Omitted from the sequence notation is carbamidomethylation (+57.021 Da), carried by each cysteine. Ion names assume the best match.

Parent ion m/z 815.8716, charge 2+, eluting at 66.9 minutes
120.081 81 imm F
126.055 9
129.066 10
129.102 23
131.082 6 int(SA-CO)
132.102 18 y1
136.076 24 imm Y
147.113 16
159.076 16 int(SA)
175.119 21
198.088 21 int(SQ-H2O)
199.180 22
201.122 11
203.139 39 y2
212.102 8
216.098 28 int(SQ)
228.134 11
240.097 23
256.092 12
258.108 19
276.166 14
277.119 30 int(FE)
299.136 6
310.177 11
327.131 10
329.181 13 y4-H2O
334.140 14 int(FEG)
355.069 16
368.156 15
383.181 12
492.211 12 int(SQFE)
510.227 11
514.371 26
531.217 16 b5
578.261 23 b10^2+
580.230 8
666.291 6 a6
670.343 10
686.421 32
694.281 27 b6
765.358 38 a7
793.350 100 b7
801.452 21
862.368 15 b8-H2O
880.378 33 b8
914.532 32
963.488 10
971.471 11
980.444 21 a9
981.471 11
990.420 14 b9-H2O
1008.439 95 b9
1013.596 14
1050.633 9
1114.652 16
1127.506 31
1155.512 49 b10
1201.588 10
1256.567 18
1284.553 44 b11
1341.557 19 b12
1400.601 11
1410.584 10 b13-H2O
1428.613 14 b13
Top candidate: DSGRDYVSQFEGSAL
Confidence: very strong, 99%
Modified residues: none; Calculated mass: 1629.7271 Da; Error: +1.0 ppm; Explained intensity: 60%; Cleavages seen: 10 of 14; Protein's organism: Homo sapiens; Termini: one end was not made by the enzyme; Order not fixed by the main ion series: D1-D5

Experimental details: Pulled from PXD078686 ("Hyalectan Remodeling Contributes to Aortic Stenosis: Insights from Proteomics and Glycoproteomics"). The sample was taken from Homo sapiens. The sample: material: aortic valve leaflet; extract: 4 M guanidine hydrochloride extract (core matrisome), deglycosylated. Enzymatic digestion was performed using trypsin. Mass spectrometer Q Exactive HF, fragmentation HCD.